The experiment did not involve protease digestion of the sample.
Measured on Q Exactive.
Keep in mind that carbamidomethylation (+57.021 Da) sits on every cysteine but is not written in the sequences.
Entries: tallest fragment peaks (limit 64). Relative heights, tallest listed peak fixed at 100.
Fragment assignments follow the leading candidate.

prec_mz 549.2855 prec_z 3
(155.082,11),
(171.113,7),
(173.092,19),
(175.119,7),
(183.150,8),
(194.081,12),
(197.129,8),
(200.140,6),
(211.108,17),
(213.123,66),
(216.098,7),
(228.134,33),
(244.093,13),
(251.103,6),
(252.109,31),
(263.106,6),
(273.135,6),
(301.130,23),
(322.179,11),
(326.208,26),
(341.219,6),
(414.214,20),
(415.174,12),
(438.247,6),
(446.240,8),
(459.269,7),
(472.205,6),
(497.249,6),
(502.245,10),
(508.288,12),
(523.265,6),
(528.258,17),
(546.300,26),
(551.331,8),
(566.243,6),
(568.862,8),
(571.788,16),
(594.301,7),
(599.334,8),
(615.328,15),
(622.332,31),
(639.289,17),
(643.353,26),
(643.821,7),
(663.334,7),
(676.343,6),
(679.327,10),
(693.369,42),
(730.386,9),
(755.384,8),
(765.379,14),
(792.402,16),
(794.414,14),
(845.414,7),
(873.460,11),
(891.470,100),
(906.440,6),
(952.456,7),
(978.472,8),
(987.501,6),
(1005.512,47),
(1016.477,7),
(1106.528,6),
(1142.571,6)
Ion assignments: 508.288 is y4+; 622.332 is y5+; 693.369 is y6+; 794.414 is y7+; 891.470 is y8+; 446.240 is y8++; 1005.512 is y9+; 1142.571 is y10+; 571.788 is y10++; 228.134 is b2+; 341.219 is b3+; 755.384 is b6+; 676.343 is y6-NH3+; 873.460 is y8-H2O+; 987.501 is y9-H2O+; 765.379 is y13-NH3++; 211.108 is b2-NH3+; 200.140 is a2+; 155.082 is internal TA-H2O; 173.092 is internal TA; 252.109 is internal HN; 273.135 is internal YH-CO; 301.130 is internal YH; 414.214 is internal IYH; 415.174 is internal YHN; 528.258 is internal IYHN
Ranked matches:
1. VQIYHNPTANSFRV	99%
Modifications: none
Monoisotopic mass: 1644.8372 Da
Share of listed intensity explained: 55%
Bonds covered: 9 of 13
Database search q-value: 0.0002
Source protein: Vasodilator-stimulated phosphoprotein (Vasp, P70460)
Residues: 36-49
Protein's organism: Mus musculus
Precursor neutral mass: 1644.835 Da